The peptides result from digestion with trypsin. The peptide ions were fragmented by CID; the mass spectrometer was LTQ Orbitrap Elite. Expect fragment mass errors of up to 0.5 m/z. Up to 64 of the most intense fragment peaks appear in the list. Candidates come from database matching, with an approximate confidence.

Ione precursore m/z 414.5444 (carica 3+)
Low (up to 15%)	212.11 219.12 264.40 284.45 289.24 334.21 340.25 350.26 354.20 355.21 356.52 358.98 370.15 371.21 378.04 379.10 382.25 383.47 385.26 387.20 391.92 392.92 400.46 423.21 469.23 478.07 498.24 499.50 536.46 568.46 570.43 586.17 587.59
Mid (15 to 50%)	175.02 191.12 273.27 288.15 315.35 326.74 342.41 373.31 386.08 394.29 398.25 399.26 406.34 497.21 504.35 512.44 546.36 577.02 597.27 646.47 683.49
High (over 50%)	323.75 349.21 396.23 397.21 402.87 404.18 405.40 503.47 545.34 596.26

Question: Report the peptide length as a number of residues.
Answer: A total of 10 residues.

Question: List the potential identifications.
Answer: AFDYVTQEIR (99%)

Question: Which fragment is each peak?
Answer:
191.12 a2
219.12 b2
273.27 y4++
288.15 y2
323.75 y5++
334.21 b3
349.21 b6++
373.31 y6++
404.18 b7-H2O++
497.21 b4
498.24 b4 isotope
512.44 y8++
545.34 y4
546.36 y4 isotope
596.26 b5
597.27 b5 isotope
646.47 y5

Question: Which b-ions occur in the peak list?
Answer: b2, b3, b4, b5 and b6.

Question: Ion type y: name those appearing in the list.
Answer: y2, y4, y5, y6 and y8.